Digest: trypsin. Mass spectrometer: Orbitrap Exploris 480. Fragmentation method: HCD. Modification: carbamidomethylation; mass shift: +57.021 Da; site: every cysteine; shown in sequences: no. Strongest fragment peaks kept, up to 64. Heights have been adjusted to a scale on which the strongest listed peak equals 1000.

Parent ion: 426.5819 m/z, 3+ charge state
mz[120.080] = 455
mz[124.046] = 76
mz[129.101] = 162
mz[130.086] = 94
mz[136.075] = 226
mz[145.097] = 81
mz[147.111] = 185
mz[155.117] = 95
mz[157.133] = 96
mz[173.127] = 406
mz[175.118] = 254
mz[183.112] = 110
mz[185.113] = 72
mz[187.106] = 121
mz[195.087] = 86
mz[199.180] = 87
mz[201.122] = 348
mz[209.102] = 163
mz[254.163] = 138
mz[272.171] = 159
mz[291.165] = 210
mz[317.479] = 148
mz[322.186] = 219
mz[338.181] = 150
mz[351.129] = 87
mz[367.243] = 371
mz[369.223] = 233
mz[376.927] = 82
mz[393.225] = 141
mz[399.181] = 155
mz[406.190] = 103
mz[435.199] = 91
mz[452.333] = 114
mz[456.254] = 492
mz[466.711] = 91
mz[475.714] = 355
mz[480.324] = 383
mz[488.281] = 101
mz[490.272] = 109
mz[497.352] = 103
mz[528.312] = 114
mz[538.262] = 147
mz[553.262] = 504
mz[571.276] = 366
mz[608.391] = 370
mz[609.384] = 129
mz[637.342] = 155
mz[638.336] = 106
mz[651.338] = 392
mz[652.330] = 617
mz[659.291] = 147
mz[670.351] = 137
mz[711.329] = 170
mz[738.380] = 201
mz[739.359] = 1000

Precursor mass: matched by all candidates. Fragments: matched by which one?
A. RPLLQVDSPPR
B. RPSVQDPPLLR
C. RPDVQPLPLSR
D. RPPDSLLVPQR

Best fit: A

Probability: 0.99
Fragment annotation: 175.12 is y1, 185.11 is y3^2, 254.16 is b2, 272.17 is y2, 367.24 is b3, 369.22 is y3, 452.33 is a4, 456.25 is y4, 480.32 is b4, 553.26 is y5-H2O, 571.28 is y5, 608.39 is b5, 652.33 is y6-H2O, 670.35 is y6